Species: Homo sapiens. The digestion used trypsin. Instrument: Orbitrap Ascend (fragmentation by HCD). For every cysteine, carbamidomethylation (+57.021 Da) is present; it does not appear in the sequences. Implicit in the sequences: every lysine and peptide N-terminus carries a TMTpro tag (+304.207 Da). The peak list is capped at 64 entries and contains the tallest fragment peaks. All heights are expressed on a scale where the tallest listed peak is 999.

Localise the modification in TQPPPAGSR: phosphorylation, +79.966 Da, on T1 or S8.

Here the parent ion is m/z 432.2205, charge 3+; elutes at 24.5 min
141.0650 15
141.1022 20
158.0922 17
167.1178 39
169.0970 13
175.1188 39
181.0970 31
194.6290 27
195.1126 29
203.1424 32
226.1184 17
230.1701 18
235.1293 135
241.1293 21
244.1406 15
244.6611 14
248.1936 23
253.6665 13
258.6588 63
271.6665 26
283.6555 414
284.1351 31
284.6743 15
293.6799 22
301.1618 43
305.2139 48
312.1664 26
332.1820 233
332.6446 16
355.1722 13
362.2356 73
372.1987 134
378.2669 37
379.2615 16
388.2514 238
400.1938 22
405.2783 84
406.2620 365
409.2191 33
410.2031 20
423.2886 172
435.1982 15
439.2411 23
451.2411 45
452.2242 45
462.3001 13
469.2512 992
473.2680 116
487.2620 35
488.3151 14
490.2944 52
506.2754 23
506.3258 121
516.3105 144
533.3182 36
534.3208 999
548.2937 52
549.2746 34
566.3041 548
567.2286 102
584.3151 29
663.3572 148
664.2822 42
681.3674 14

Supporting ion data: b1 at 406.2620, b2 at 534.3208 and y5 at 567.2286. Fit: S8, not T1. The site turns out to be S8: TQPPPAGS[+79.9663]R.

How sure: secure
Interpreted peaks: b2 at 534.3208 | y5-H3PO4 at 469.2512 | y6-H3PO4 at 566.3041 | y6-H3PO4++ at 283.6555 | b1 at 406.2620 | y7-H3PO4++ at 332.1820 | y7-H3PO4 at 663.3572 | b2-H2O at 516.3105 | y5-H3PO4++ at 235.1293 | y4-H3PO4 at 372.1987 | a2 at 506.3258 | y5 at 567.2286 | tag ion at 305.2139 | y3-H3PO4 at 301.1618 | y6 at 664.2822 | internal-PP-CO at 167.1178 | y1 at 175.1188 | a1 at 378.2669 | internal-PP at 195.1126 | internal-PA-CO at 141.1022 | y1-NH3 at 158.0922 | internal-QP at 226.1184 | y6++ at 332.6446 | y2-H3PO4 at 244.1406 | internal-PA at 169.0970